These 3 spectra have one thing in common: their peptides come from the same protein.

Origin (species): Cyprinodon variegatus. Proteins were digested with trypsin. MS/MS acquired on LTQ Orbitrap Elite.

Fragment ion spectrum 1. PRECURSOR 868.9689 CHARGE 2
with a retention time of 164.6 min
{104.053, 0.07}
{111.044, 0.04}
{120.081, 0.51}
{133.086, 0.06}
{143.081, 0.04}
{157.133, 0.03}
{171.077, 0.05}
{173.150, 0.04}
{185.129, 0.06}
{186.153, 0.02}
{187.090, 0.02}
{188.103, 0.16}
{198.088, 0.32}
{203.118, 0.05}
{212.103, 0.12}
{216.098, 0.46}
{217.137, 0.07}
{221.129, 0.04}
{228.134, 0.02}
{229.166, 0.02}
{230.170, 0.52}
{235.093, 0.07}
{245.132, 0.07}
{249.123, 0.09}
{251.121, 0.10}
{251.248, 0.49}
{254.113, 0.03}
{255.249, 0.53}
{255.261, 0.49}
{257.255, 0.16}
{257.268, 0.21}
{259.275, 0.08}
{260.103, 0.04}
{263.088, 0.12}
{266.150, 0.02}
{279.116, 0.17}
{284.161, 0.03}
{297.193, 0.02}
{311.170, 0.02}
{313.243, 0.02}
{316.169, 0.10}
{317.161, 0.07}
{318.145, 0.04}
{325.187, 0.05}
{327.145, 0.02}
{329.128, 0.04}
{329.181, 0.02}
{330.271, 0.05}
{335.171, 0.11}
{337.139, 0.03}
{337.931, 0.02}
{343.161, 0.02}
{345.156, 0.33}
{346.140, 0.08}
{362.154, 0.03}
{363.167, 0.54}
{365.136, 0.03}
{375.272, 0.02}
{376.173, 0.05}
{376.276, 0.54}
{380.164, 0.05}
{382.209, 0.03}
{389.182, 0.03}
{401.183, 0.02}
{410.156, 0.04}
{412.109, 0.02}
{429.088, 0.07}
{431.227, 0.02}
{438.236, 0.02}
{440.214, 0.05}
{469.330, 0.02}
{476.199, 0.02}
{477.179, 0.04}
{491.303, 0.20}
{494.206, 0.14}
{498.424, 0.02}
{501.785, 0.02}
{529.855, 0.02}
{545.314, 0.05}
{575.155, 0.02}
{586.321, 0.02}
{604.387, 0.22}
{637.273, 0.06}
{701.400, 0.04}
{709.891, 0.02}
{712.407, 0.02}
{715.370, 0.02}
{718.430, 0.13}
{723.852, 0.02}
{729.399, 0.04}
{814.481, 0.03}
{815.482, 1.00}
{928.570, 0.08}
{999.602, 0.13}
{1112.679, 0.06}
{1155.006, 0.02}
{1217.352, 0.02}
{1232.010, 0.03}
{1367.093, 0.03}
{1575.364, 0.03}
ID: NTFMMIALPNLDK[+229.1629] (99%)
Fragment matches:
815.48  y5
376.28  y1
363.17  b3
230.17  intact tag
120.08  F immonium
216.10  b2
345.16  b3-H2O
198.09  b2-H2O
604.39  y3
491.30  y2
279.12  internal FM
188.10  a2
494.21  b4
718.43  y4
999.60  y7
212.10  internal PN
263.09  internal MM
335.17  a3
316.17  internal MIA
251.12  internal FM-CO
249.12  internal TF
928.57  y6
346.14  b3-NH3
235.09  internal MM-CO
217.14  internal MI-CO
245.13  internal MI
104.05  M immonium
1112.68  y8
185.13  internal IA
325.19  internal LPN
440.21  internal PNLD
376.17  internal MMI
380.16  internal TFM
221.13  internal TF-CO
410.16  internal FMM
477.18  b4-NH3
701.40  y4-NH3
157.13  internal IA-CO
362.15  internal TFM-H2O
228.13  internal NL
476.20  b4-H2O
343.16  internal NLD

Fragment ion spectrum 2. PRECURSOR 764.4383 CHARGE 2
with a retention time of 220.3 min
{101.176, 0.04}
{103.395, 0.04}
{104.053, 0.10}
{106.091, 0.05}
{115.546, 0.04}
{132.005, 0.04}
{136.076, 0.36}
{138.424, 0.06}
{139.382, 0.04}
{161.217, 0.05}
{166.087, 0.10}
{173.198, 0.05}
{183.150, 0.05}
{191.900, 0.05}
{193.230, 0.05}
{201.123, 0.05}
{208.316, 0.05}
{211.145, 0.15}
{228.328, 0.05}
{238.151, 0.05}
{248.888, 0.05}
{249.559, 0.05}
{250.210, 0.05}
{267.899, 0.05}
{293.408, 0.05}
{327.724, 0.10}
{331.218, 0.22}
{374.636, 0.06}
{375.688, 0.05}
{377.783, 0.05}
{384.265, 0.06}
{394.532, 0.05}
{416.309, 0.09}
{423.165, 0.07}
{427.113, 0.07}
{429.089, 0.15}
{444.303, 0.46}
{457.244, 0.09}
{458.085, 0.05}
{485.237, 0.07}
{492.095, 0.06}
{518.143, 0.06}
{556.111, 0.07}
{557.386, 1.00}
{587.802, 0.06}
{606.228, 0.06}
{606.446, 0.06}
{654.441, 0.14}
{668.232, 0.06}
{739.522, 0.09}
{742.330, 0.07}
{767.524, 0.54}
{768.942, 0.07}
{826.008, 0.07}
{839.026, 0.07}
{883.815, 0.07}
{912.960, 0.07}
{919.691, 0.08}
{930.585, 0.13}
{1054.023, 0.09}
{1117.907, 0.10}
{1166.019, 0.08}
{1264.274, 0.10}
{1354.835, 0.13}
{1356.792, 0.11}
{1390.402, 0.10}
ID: [+229.1629]-TIIPLYTMVTF (99%)
Fragment matches:
557.39  b3
767.52  b5
444.30  b2
136.08  Y immonium
331.22  b1
211.15  internal IP
654.44  b4
930.59  b6
166.09  y1
104.05  M immonium
416.31  a2
201.12  internal VT
183.15  internal IP-CO

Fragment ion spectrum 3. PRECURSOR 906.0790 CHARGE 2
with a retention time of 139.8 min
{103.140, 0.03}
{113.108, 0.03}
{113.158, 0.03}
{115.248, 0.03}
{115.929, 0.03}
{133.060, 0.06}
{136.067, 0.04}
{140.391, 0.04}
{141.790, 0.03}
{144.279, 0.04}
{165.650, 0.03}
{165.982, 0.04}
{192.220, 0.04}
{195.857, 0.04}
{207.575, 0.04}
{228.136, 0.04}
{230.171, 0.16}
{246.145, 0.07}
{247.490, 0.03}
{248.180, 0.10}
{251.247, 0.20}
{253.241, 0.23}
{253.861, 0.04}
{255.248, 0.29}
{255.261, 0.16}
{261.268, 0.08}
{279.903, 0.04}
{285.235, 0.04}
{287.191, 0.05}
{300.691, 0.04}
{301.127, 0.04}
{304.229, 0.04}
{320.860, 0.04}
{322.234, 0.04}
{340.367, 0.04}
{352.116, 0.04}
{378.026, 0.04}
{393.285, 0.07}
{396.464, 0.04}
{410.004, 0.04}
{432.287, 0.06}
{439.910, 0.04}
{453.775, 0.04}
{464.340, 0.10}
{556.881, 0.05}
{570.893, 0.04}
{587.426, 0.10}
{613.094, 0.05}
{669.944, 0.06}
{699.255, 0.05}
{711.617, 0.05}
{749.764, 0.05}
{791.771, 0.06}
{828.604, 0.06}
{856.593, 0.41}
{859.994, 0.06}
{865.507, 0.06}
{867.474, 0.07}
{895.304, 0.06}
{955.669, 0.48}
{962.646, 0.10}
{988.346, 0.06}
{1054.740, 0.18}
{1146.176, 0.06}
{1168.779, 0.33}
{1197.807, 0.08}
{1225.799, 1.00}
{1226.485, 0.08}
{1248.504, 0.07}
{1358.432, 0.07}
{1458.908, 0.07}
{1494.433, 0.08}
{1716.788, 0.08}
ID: [+229.1629]-K[+229.1629]VVAVVGGGLVGALN (99%)
Fragment matches:
1225.80  b9
955.67  b5
856.59  b4
1168.78  b8
1054.74  b6
230.17  intact tag
587.43  b1
1197.81  a9
246.15  y2
133.06  y1
828.60  a4
669.94  b10 2+
228.14  y2-H2O

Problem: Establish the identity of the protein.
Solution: Kynurenine 3-monooxygenase (KMO, A0A3Q2CHD3).

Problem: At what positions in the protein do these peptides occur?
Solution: KVVAVVGGGLVGALN (12-26), NTFMMIALPNLDK (222-234), TIIPLYTMVTF (396-406).

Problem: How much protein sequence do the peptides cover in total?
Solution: The peptides include 39 of the 480 residues of the protein (8%).